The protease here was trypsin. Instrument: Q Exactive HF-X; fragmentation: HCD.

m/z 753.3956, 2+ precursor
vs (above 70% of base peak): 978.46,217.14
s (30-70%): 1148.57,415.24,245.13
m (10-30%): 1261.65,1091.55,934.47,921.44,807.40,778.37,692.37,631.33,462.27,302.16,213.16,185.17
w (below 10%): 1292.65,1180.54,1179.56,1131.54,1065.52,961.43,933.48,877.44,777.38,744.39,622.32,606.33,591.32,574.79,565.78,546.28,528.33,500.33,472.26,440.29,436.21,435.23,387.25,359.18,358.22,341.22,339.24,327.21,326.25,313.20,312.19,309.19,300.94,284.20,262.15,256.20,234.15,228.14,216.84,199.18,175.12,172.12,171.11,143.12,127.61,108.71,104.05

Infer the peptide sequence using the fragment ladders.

A precursor at m/z 753.3956 with charge 2+ means a neutral mass of 1504.777 Da.

y ions, from the C-terminus, starting at water plus a proton (19.018):
y1 175.12: +156.10 = R
y2 262.15: +87.03 = S
y4 462.27: +200.12 = a gap that could be L/I + S, or T + V
y5 591.32: +129.05 = E
y6 692.37: +101.05 = T
y7 807.40: +115.03 = D
y8 921.44: +114.04 = N
y9 978.46: +57.02 = G
y10 1091.55: +113.09 = L/I
y11 1148.57: +57.02 = G
y12 1261.65: +113.08 = L/I
Whole peptide (MH+) minus the last y ion: 244.13 = a gap that could be F + P, or L/I + M

b series, read from the N-terminus, starting from a proton (1.007):
b2 245.13: +244.12 = a gap that could be F + P, or L/I + M
b3 358.22: +113.09 = L/I
b4 415.24: +57.02 = G
b5 528.33: +113.09 = L/I
b 1131.54: +603.21 = a gap that this step does not resolve
Difference between MH+ less water and the last b ion: 356.23 = a gap that this step does not resolve

From b 1131.54, y 462.27 and the neutral mass: 87.02 = S
From b 1131.54, y 262.15 and the neutral mass: 113.10 = L/I

These steps get as far as <244.12>LGLGNDTESLSR, leaving the gaps open. Leu and Ile weigh the same, so both are written L.

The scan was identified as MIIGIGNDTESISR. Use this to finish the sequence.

MI weighs 244.125, for the gap of 244.12.
The whole peptide comes to 1504.756 Da, against 1504.777 measured.

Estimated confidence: 99%
Labelled peaks:
mz,ion
104.05,immonium M
143.12,internal IG-CO
171.11,internal IG
175.12,y1+
217.14,a2+
228.14,internal GIG
245.13,b2+
262.15,y2+
284.20,internal IIG
341.22,internal IGIG
358.22,b3+
387.25,a4+
415.24,b4+
462.27,y4+
500.33,a5+
528.33,b5+
546.28,y10++
565.78,y11-H2O++
574.79,y11++
591.32,y5+
622.32,y12-H2O++
631.33,y12++
692.37,y6+
744.39,precursor-H2O++
807.40,y7+
921.44,y8+
961.43,y9-NH3+
978.46,y9+
1091.55,y10+
1131.54,b11+
1148.57,y11+
1261.65,y12+
Looks chimeric with: IVLNMGVGDAVSNSK, charge 2, m/z 752.41; its peaks: b2+ 213.16, y2+ 234.15, b3+ 326.25, y4+ 435.23, b4+ 440.29, y8+ 777.38, y10+ 933.48